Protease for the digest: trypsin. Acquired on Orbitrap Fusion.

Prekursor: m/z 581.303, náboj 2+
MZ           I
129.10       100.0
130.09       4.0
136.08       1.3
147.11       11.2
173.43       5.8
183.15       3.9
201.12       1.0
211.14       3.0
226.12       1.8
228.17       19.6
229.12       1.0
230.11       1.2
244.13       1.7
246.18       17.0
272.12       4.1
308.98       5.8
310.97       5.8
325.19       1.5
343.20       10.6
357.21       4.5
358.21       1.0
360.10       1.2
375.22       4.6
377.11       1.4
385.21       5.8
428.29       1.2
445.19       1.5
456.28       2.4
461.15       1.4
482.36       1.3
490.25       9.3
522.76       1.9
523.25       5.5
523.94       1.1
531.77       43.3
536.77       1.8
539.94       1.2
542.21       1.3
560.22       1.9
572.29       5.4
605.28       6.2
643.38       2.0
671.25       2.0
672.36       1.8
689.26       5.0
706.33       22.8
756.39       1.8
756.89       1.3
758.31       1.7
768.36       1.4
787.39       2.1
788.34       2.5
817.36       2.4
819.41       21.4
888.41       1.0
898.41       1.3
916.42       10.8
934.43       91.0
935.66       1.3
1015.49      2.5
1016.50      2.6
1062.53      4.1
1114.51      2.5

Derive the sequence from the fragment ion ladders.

Precursor record: m/z 581.303 | charge 2+ | neutral mass 1160.591 Da.

We read the y series from the C-terminus, starting from water plus a proton (19.018):
y1 147.11: +128.09 = K
y2 246.18: +99.07 = V
y3 375.22: +129.04 = E
y4 490.25: +115.03 = D
y5 605.28: +115.03 = D
y6 706.33: +101.05 = T
y7 819.41: +113.08 = L/I
y8 934.43: +115.02 = D
y9 1062.53: +128.10 = K
Delta mass, final y ion to intact peptide (MH+): 99.07 = V

In the b series, reading runs from the N-terminus and begins at a proton (1.007):
b2 228.17: +227.16 = a gap that may be K + V (this step gives no order)
b3 343.20: +115.03 = D
b4 456.28: +113.08 = L/I
b6 672.36: +216.08 = a gap that may be C + L/I, or D + T, or E + S (this step gives no order)
b7 787.39: +115.03 = D
b8 916.42: +129.03 = E
b9 1015.49: +99.07 = V
Delta (MH+ - H2O - last b): 128.10 = K

The peptide that matches is VKDLTDDEVK, with a calculated mass of 1160.592 Da. Caveat: nothing in these steps tells L from I.

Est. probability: 99%
Peak identities:
129.10 → y1-H2O
934.43 → y8
531.77 → y9++
706.33 → y6
819.41 → y7
228.17 → b2
246.18 → y2
147.11 → y1
916.42 → b8
343.20 → b3
490.25 → y4
605.28 → y5
523.25 → y9-NH3++
375.22 → y3
357.21 → y3-H2O
1062.53 → y9
130.09 → y1-NH3
211.14 → b2-NH3
1016.50 → b9 isotope
1015.49 → b9
456.28 → b4
787.39 → b7
522.76 → y9-H2O++
672.36 → b6
244.13 → internal KD
325.19 → b3-H2O
445.19 → internal DLTD
461.15 → internal TDDE
898.41 → b8-H2O
428.29 → a4
360.10 → internal DDE
229.12 → internal DL
201.12 → internal DL-CO